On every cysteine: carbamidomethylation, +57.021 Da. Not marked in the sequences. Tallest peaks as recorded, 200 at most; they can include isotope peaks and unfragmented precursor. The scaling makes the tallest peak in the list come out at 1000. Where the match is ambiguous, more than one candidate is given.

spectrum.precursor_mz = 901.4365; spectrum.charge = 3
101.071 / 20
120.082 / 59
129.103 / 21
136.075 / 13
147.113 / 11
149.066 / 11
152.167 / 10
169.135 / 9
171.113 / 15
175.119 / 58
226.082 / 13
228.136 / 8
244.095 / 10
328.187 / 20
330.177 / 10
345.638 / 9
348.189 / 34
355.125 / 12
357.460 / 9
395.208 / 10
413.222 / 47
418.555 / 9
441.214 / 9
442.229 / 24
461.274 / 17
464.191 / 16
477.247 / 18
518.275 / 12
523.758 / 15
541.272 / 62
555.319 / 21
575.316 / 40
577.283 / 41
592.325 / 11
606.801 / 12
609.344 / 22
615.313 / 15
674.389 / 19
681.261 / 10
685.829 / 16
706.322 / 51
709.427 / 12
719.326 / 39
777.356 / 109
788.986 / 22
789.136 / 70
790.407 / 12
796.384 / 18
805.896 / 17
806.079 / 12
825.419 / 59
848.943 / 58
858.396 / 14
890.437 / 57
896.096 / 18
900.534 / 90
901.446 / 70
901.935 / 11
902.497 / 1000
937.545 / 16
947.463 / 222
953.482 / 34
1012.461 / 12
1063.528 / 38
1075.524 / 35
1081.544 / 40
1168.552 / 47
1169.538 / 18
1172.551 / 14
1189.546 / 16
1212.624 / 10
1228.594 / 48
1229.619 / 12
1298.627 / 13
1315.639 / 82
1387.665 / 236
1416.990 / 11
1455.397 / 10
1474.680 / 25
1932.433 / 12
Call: QQRPVTDQQFSPTNQGLAELCER
Confidence in the match: 99%
Elemental formula: C112H180N36O40S; Intensity explained: 43%; Bond coverage: 16 of 22; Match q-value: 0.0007; Protein match: non-specific serine/threonine protein kinase (10C8.160, Q587H5); Location: 1330-1352; Protein's organism: Trypanosoma brucei; Order not shown by the fragments: Q1-R3, P4-V5, T6-D7, P12-T13, C21-E22
Annotated peaks:
mz,ion
175.12,y1
464.19,y3
577.28,y4
706.32,y5
777.36,y6
890.44,y7
947.46,y8
1075.52,y9
1189.55,y10
1387.67,y12
1474.68,y13
413.22,b3
609.34,b5
825.42,b7
953.48,b8
477.25,b8(2+)
1081.54,b9
541.27,b9(2+)
1228.59,b10
1315.64,b11
1063.53,b19(2+)
1172.55,y10-NH3
685.83,y12-NH3(2+)
395.21,b3-H2O
592.33,b5-NH3
1298.63,b11-NH3
805.90,b14-NH3(2+)
101.07,a1
171.11,int. GL
244.10,int. DQ
120.08,F immonium

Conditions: The sample is from Trypanosoma brucei. Experimental condition: material: cells; time: bloodstream form. Proteins were subjected to digestion with trypsin. MS/MS acquired on Q Exactive. Fragment m/z values are singly charged equivalents where a charge could be assigned, and as recorded otherwise.